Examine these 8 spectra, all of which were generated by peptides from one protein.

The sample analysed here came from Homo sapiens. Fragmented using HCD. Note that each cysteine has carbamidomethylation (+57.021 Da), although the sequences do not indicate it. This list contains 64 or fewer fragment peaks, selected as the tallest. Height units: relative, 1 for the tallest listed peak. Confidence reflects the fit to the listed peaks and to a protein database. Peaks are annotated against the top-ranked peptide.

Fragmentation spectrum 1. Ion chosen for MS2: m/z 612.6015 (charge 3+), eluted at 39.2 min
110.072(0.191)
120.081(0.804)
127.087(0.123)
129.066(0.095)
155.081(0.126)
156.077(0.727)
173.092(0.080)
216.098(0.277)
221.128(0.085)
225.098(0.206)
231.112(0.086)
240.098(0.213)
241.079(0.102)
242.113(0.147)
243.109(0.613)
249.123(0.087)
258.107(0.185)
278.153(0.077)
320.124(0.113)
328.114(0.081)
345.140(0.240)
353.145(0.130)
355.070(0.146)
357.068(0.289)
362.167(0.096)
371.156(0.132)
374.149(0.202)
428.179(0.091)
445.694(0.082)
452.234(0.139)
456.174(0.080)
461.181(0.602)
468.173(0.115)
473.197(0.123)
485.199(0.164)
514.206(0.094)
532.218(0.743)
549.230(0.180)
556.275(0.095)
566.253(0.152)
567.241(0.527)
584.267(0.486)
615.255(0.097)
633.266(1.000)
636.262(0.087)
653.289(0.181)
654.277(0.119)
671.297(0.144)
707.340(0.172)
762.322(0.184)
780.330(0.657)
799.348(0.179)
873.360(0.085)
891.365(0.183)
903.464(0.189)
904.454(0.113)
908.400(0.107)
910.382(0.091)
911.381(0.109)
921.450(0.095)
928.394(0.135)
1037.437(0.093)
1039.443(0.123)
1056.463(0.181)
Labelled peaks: 156.08 = y1; 243.11 = y2; 374.15 = y3; 461.18 = y4; 532.22 = y5; 633.27 = y6; 780.33 = y7; 908.40 = y8; 1037.44 = y9; 155.08 = b2; 242.11 = b3; 371.16 = b4; 485.20 = b5; 584.27 = b6; 671.30 = b7; 928.39 = b9; 1056.46 = b10; 225.10 = y2-H2O; 514.21 = y5-H2O; 615.26 = y6-H2O; 762.32 = y7-H2O; 891.37 = y8-NH3; 445.69 = y8-H2O++; 353.15 = b4-H2O; 468.17 = b5-NH3; 566.25 = b6-H2O; 567.24 = b6-NH3; 653.29 = b7-H2O; 654.28 = b7-NH3; 910.38 = b9-H2O; 911.38 = b9-NH3; 127.09 = a2; 556.28 = a6; 173.09 = internal TA; 216.10 = internal SQ; 221.13 = internal FT-CO; 231.11 = internal FT-H2O; 240.10 = internal QE-H2O; 249.12 = internal FT; 258.11 = internal QE; 345.14 = internal SQE; 428.18 = internal PSEN; 473.20 = internal SQEQ; 110.07 = immonium H; 120.08 = immonium F
Possible identities:
- GPSENVSQEQFTASMSH (99%)

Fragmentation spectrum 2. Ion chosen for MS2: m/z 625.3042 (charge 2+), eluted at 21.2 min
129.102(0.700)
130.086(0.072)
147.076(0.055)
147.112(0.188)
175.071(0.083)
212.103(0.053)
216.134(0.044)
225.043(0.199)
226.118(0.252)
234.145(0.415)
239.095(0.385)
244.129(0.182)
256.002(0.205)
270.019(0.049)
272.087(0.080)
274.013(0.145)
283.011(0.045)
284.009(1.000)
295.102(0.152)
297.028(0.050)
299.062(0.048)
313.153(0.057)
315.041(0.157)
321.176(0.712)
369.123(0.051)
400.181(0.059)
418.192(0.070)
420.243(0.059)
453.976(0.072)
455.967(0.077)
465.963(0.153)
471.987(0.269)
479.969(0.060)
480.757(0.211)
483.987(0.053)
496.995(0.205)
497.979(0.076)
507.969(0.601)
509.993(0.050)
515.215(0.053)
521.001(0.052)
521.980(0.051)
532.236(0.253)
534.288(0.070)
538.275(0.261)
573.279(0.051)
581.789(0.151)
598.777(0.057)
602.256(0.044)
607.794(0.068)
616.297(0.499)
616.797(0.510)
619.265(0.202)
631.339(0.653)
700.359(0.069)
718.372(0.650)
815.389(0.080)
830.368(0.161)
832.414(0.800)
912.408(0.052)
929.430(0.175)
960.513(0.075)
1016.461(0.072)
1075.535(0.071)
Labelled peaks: 147.11 = y1; 234.15 = y2; 321.18 = y3; 420.24 = y4; 534.29 = y5; 631.34 = y6; 718.37 = y7; 832.41 = y8; 960.51 = y9; 480.76 = y9++; 1075.54 = y10; 538.28 = y10++; 581.79 = y11++; 175.07 = b2; 418.19 = b4; 532.24 = b5; 619.27 = b6; 830.37 = b8; 929.43 = b9; 1016.46 = b10; 129.10 = y1-H2O; 130.09 = y1-NH3; 216.13 = y2-H2O; 700.36 = y7-H2O; 815.39 = y8-NH3; 573.28 = y11-NH3++; 272.09 = b3-H2O; 400.18 = b4-H2O; 912.41 = b9-NH3; 147.08 = a2; 616.30 = prec-H2O++; 212.10 = internal PN; 244.13 = internal DK; 616.80 = prec-H2O++ isotope
Possible identities:
- SSDKNSPNVSSK (99%)

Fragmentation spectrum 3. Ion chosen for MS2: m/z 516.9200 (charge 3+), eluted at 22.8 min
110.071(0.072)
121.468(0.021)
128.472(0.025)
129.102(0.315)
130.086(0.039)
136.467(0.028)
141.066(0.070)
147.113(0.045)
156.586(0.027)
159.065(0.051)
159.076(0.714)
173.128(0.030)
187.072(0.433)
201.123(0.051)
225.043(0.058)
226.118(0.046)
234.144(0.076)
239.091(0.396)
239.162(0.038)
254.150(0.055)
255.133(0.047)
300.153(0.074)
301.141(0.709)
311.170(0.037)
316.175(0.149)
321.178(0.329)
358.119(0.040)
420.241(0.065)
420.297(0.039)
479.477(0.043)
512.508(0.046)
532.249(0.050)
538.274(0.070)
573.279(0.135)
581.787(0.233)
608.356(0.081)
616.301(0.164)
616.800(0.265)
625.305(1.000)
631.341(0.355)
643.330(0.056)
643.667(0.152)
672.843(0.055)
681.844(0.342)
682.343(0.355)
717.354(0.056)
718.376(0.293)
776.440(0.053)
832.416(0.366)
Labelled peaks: 147.11 = y1; 234.14 = y2; 321.18 = y3; 420.24 = y4; 631.34 = y6; 316.18 = y6++; 718.38 = y7; 832.42 = y8; 538.27 = y10++; 581.79 = y11++; 625.31 = y12++; 681.84 = y13++; 187.07 = b2; 300.15 = b3; 129.10 = y1-H2O; 130.09 = y1-NH3; 573.28 = y11-NH3++; 616.30 = y12-H2O++; 616.80 = y12-NH3++; 672.84 = y13-H2O++; 159.08 = a2; 173.13 = internal LS-CO; 201.12 = internal LS; 311.17 = internal PNV; 682.34 = y13++ isotope
Possible identities:
- DALSSDKNSPNVSSK (99%)

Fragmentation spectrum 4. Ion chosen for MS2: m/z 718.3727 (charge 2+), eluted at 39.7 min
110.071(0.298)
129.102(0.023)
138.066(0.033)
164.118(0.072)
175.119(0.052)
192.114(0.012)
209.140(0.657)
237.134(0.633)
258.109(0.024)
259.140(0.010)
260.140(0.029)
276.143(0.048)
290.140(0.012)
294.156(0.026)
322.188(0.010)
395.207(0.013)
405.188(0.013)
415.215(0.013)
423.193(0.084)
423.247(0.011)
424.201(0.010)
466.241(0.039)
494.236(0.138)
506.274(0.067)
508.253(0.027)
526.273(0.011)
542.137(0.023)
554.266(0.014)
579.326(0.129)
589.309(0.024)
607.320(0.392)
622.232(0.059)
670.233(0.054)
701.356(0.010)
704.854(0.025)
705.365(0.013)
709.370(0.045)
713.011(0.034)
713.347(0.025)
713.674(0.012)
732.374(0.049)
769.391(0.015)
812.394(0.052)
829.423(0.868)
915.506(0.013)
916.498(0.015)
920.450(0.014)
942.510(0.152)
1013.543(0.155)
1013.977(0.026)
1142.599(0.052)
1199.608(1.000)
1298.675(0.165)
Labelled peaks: 175.12 = y1; 506.27 = y4; 732.37 = y6; 829.42 = y7; 415.22 = y7++; 942.51 = y8; 1013.54 = y9; 1199.61 = y11; 1298.68 = y12; 237.13 = b2; 294.16 = b3; 494.24 = b5; 607.32 = b6; 259.14 = y2-NH3; 812.39 = y7-NH3; 276.14 = b3-H2O; 405.19 = b4-H2O; 589.31 = b6-H2O; 209.14 = a2; 466.24 = a5; 579.33 = a6; 709.37 = prec-H2O++; 258.11 = internal GEA; 554.27 = internal PPEMV; 110.07 = immonium H
Possible identities:
- HVGEALPPEMVTR (99%)

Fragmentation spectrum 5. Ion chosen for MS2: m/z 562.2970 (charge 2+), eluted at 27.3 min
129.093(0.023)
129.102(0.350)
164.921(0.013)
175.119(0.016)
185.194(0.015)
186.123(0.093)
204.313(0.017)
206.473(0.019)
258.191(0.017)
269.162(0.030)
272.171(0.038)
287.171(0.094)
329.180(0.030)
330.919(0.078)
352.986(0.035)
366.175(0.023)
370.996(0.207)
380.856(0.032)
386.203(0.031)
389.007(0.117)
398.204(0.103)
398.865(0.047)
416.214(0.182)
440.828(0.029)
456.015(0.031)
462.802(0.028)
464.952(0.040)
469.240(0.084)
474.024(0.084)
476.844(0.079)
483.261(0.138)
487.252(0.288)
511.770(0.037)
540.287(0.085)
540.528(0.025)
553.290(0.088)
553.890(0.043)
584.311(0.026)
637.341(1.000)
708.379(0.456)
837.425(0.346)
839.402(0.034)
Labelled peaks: 175.12 = y1; 272.17 = y2; 483.26 = y4; 540.29 = y5; 637.34 = y6; 708.38 = y7; 837.43 = y8; 511.77 = y10++; 287.17 = b3; 416.21 = b4; 487.25 = b5; 269.16 = b3-H2O; 398.20 = b4-H2O; 469.24 = b5-H2O; 553.29 = prec-H2O++; 186.12 = internal GK; 329.18 = internal KEA; 366.18 = internal PGPN; 386.20 = internal GKEA
Possible identities:
- TGKEAPGPNPR (99%)

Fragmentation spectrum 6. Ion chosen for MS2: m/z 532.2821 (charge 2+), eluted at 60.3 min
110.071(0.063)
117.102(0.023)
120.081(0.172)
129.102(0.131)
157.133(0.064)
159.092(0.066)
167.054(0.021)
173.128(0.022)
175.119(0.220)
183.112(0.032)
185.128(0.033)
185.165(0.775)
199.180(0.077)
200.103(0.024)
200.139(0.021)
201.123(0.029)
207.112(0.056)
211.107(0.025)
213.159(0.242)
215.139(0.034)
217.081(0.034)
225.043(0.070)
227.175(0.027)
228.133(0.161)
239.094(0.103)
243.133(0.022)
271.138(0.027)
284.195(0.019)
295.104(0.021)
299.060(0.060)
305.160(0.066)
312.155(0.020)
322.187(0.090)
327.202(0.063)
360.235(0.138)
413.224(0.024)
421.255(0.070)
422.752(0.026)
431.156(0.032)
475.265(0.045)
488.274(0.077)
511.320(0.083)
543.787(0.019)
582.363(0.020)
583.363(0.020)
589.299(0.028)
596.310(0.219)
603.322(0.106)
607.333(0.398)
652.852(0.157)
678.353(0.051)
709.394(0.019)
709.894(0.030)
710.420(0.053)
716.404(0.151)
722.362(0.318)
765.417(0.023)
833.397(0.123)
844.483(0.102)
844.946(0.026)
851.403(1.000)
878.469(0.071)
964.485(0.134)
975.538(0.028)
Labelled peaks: 175.12 = y1; 322.19 = y2; 421.26 = y3; 607.33 = y4; 722.36 = y5; 851.40 = y6; 964.49 = y7; 213.16 = b2; 305.16 = y2-NH3; 833.40 = y6-H2O; 185.17 = a2; 215.14 = internal IE-CO; 243.13 = internal IE; 431.16 = internal EDW; 120.08 = immonium F; 159.09 = immonium W
Possible identities:
- VIEDWVFR (99%)

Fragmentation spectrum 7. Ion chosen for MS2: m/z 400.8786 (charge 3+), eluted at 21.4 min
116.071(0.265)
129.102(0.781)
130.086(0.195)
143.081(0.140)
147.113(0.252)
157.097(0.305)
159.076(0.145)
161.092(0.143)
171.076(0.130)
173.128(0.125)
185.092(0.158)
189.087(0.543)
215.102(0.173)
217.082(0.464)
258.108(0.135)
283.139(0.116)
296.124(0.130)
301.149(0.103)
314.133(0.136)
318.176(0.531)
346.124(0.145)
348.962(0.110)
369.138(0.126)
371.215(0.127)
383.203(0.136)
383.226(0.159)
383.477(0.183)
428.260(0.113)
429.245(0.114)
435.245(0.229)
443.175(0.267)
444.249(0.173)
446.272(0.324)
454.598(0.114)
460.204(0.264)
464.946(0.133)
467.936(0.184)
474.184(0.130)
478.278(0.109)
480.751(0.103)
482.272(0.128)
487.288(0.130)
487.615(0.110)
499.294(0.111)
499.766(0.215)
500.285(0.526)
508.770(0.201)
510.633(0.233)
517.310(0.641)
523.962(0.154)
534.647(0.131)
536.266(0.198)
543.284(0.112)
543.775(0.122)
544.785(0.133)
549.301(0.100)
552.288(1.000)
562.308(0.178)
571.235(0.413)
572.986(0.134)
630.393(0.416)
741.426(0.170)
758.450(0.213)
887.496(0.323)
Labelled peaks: 147.11 = y1; 318.18 = y3; 446.27 = y4; 517.31 = y5; 630.39 = y6; 758.45 = y7; 887.50 = y8; 444.25 = y8++; 508.77 = y9++; 552.29 = y10++; 185.09 = b2; 314.13 = b3; 443.18 = b4; 571.24 = b5; 129.10 = y1-H2O; 130.09 = y1-NH3; 301.15 = y3-NH3; 428.26 = y4-H2O; 429.25 = y4-NH3; 500.29 = y5-NH3; 741.43 = y7-NH3; 371.22 = y7-NH3++; 435.25 = y8-H2O++; 499.77 = y9-H2O++; 543.28 = y10-H2O++; 543.78 = y10-NH3++; 296.12 = b3-H2O; 157.10 = a2; 189.09 = internal SE-CO; 217.08 = internal SE; 258.11 = internal EQ; 346.12 = internal SEE; 474.18 = internal SEEQ
Possible identities:
- PSEEQLAKGNK (99%)

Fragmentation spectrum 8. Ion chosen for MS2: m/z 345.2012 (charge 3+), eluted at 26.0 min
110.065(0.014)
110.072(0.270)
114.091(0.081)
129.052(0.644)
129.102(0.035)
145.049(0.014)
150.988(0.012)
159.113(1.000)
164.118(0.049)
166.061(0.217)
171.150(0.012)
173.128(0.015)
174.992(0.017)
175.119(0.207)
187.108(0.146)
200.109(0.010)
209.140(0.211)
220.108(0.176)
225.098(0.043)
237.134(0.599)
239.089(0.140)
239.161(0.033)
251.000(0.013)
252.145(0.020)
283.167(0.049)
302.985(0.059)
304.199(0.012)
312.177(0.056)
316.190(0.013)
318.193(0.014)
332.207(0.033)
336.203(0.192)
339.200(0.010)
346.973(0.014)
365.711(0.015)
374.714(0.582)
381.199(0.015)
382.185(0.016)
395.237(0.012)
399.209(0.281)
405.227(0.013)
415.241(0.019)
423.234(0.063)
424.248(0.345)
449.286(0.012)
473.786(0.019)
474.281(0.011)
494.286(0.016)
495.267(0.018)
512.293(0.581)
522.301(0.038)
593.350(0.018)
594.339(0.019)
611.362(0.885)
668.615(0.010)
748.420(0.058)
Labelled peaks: 175.12 = y1; 312.18 = y2; 399.21 = y3; 200.11 = y3++; 512.29 = y4; 611.36 = y5; 748.42 = y6; 374.71 = y6++; 424.25 = y7++; 283.17 = y7+++; 473.79 = y8++; 316.19 = y8+++; 187.11 = b2; 423.23 = b4; 522.30 = b5; 381.20 = y3-H2O; 382.19 = y3-NH3; 494.29 = y4-H2O; 495.27 = y4-NH3; 593.35 = y5-H2O; 594.34 = y5-NH3; 365.71 = y6-H2O++; 415.24 = y7-H2O++; 405.23 = b4-H2O; 159.11 = a2; 395.24 = a4; 339.20 = prec-H2O+++; 209.14 = internal VH-CO; 225.10 = internal SH; 237.13 = internal VH; 336.20 = internal VVH; 449.29 = internal VHVL; 110.07 = immonium H
Possible identities:
- SVVHVLSHR (99%)

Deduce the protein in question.
MTOR-associated protein MEAK7 (MEAK7, Q6P9B6).

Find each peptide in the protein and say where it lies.
DALSSDKNSPNVSSK (29-43), SSDKNSPNVSSK (32-43), HVGEALPPEMVTR (53-65), GPSENVSQEQFTASMSH (81-97), SVVHVLSHR (136-144), TGKEAPGPNPR (151-161), VIEDWVFR (195-202), PSEEQLAKGNK (414-424).

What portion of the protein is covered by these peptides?
A total of 84 of 456 residues (18%).